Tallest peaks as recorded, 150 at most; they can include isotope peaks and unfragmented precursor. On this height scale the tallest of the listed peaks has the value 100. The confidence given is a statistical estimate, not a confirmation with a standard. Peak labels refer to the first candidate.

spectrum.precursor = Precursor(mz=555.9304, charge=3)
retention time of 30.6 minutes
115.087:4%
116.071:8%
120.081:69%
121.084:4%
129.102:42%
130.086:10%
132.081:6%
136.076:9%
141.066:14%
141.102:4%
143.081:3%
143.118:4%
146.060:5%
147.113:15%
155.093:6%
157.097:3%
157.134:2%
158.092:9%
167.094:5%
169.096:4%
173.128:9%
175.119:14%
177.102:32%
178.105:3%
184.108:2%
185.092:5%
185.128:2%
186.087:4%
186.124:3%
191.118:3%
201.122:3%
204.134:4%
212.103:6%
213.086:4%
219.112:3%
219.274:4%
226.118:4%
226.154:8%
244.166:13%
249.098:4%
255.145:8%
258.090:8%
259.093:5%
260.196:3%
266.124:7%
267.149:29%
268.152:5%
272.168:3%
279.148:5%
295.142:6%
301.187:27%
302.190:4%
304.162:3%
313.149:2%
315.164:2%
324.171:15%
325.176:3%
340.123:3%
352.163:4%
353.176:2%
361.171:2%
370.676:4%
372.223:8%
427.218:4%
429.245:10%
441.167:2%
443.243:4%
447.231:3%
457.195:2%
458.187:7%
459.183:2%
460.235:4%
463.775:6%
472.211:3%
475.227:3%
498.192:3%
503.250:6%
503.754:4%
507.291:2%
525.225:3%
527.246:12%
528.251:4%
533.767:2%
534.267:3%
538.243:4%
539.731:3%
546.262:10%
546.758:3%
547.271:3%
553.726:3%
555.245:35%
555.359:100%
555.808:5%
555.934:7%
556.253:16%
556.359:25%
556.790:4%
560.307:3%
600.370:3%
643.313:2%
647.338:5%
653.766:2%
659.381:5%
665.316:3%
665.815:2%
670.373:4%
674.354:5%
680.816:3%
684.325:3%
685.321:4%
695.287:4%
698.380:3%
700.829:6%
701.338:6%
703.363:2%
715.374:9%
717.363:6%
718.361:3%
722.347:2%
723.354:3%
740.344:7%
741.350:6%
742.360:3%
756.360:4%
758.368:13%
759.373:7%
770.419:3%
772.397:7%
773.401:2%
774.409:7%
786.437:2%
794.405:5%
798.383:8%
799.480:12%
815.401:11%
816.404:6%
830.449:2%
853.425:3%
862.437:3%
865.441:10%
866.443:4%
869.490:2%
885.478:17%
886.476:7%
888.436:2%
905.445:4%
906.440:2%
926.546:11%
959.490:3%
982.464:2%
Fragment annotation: 175.12 y_1 +R, 475.23 y_4 +NAD, 546.26 y_5 +A, 740.34 y_6 +H[Carbamidomethyl], 370.68 y_6++, 853.43 y_7 +L, 427.22 y_7++, 982.46 y_8 +E, 665.32 y_11++ +FEA, 700.83 y_12++ +A, 266.12 b_2 +HQ, 158.09 y_1-NH3, 249.10 b_2-NH3, 120.08 immonium F, 121.08 immonium F isotope, 665.82 y_11++ isotope, 741.35 y_6 isotope, 742.36 y_6 2nd isotope
Best candidate: HQAFEAELH[Carbamidomethyl]ANADR
Confidence in the match: 40%

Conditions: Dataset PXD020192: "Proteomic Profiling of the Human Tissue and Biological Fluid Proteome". Sample organism: Homo sapiens. Sample conditions: material: frontal cortex; clinical group: normal. The digest was prepared with trypsin. Spectra from Q Exactive HF, fragmentation method HCD.